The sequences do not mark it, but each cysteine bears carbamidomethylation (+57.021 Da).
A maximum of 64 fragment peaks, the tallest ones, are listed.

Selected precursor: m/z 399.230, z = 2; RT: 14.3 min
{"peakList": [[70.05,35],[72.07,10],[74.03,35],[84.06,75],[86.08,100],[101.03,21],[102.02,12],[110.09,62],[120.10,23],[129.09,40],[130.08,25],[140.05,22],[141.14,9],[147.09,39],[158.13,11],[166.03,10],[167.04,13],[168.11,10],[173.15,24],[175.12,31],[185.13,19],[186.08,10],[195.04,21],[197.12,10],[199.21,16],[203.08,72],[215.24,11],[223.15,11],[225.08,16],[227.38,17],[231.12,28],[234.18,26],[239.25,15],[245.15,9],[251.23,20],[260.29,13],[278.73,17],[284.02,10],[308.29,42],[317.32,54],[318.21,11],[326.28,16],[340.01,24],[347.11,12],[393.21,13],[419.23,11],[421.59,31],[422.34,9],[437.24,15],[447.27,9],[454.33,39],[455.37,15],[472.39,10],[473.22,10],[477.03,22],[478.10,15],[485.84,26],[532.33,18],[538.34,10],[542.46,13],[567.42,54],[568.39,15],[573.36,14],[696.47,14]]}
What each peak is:
| m/z | ion |
|---|---|
| 147.09 | y1 +K |
| 260.29 | y2 +L |
| 317.32 | y3 +G |
| 454.33 | y4 +H |
| 567.42 | y5 +L |
| 696.47 | y6 +E |
| 231.12 | b2 +TE |
| 538.34 | b5 +LHG |
| 129.09 | y1-H2O |
| 437.24 | y4-NH3 |
| 74.03 | a1 |
| 203.08 | a2 |
| 326.28 | b3-H2O or b6^2 |
| 86.08 | immonium L/I |
| 110.09 | immonium H |
| 455.37 | y4 M+1 |
| 568.39 | y5 M+1 |
Top candidate: TELHGLK, 0.99
Monoisotopic mass: 796.4443 Da | Intensity explained: 42% | Bonds covered: 6 of 6 | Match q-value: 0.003 | Protein match: Lectin family protein (TGME49_258950, S8F149) | Position in protein: 551-557

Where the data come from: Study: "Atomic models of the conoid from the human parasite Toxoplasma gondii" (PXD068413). Species of origin: Toxoplasma gondii. Enzyme used for proteolysis: trypsin. The peptides were measured on Orbitrap Eclipse. MS2 resolution: low (0.5 m/z tolerance).